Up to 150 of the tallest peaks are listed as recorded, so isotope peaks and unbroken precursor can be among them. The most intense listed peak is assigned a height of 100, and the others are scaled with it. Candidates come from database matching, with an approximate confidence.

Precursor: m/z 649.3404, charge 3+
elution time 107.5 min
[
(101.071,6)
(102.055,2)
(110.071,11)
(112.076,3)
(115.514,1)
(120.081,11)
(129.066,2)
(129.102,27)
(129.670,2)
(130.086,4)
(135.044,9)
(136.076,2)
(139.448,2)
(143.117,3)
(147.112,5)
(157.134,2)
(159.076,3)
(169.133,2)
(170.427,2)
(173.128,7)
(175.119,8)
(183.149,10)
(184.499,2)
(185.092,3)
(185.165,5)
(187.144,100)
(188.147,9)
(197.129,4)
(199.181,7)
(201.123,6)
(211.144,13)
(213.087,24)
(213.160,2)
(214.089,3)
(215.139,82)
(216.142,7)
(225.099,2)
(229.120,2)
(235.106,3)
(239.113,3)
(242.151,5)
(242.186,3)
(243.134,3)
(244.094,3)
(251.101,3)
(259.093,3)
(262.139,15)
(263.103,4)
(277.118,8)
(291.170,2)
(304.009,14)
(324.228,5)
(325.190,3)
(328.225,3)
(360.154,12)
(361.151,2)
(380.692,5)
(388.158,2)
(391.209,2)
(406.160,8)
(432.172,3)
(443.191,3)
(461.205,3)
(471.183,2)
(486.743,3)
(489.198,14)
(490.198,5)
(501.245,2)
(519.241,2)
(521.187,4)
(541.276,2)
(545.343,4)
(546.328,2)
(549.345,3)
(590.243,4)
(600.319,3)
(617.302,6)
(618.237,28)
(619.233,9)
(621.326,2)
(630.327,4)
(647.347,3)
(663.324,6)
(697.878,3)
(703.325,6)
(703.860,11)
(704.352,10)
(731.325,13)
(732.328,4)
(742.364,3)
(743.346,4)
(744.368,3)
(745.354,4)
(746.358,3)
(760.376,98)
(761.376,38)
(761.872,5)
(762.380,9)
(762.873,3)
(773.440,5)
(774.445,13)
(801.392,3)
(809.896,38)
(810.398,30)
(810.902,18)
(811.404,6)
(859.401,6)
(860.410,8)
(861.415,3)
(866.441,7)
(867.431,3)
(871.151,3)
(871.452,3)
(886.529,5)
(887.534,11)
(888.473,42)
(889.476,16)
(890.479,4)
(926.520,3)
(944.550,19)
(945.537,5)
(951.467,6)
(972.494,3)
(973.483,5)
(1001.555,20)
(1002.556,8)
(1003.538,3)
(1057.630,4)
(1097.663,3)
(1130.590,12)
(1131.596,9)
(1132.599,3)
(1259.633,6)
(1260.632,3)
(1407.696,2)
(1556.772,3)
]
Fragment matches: 175.119 (y1) | 225.099 (y3^2) | 663.324 (y5) | 760.376 (y6) | 380.692 (y6^2) | 888.473 (y7) | 1001.555 (y8) | 1130.590 (y9) | 1259.633 (y10) | 630.327 (y10^2) | 703.860 (y11^2) | 809.896 (y13^2) | 866.441 (y14^2) | 215.139 (b2) | 328.225 (b3) | 742.364 (y6-H2O) | 743.346 (y6-NH3) | 871.452 (y7-NH3) | 621.326 (y10-H2O^2) | 801.392 (y13-NH3^2) | 197.129 (b2-H2O) | 187.144 (a2) | 183.149 (internal-IP-CO) | 185.092 (internal-PD-CO) | 211.144 (internal-IP) | 213.087 (internal-PD) | 235.106 (internal-DF-CO) | 242.186 (internal-IK) | 243.134 (internal-EI) | 259.093 (internal-EE) | 263.103 (internal-DF) | 277.118 (internal-FE) | 324.228 (internal-LIP) | 360.154 (internal-PDF) | 406.160 (internal-FEE) | 489.198 (internal-PDFE) | 521.187 (internal-DFEE) | 618.237 (internal-PDFEE) | 731.325 (internal-PDFEEI) | 102.055 (imm. E) | 120.081 (imm. F) | 188.147 (a2 13C) | 214.089 (internal-PD 13C) | 216.142 (b2 13C) | 490.198 (internal-PDFE 13C) | 732.328 (internal-PDFEEI 13C) | 761.376 (y6 13C) | 762.380 (y6 13C2) | 810.398 (y13^2 13C) | 810.902 (y13^2 13C2) | 811.404 (y13^2 13C3) | 889.476 (y7 13C) | 890.479 (y7 13C2) | 1002.556 (y8 13C) | 1131.596 (y9 13C) | 1132.599 (y9 13C2) | 1260.632 (y10 13C)
Likeliest peptide: TLIPDFEEIKPTIC(+57.02)NR
Confidence in the match: confident
Molecular formula: C86H140N22O27S; Calculated monoisotopic mass: 1944.9979 Da; Error: +0.8 ppm; Matched intensity: 68%; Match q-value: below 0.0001; Order taken from the database: T1-L2, P4-D5, T12-I13, C14-N15

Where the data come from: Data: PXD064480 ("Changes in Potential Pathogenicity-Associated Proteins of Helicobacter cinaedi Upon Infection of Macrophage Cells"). The sample material stems from Helicobacter cinaedi CCUG 18818 = ATCC BAA-847. Recorded for this sample: strain: ATCC BAA-847. Enzyme: trypsin. The instrument used was Q Exactive HF.